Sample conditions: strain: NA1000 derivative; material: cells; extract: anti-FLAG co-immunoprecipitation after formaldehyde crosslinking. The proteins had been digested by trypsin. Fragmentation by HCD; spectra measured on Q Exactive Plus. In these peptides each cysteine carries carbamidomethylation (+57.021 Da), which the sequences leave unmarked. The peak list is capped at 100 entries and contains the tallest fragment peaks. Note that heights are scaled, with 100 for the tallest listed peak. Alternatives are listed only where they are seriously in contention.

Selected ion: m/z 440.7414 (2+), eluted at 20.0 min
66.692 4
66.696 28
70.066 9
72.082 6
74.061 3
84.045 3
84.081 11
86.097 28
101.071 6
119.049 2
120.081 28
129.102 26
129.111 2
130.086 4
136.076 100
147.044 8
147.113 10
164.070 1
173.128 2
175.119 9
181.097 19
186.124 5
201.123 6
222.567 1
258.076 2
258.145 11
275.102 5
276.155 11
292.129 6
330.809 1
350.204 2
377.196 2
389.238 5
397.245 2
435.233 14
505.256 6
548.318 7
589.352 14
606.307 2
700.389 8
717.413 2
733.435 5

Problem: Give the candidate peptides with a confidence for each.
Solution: YQSLIEK
ID confidence: high, 99%
Also possible: n/a

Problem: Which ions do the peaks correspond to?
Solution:
84.05,immonium E-H2O
84.08,immonium K-NH3
86.10,immonium L/I
101.07,immonium Q
129.10,y1-H2O
130.09,y1-NH3
136.08,immonium Y
147.11,y1
173.13,internal SL-CO
201.12,internal SL
258.15,y2-H2O
275.10,b2-NH3
276.16,y2
292.13,b2
350.20,y6-H2O^2
389.24,y3
589.35,y5
700.39,y6-NH3
717.41,y6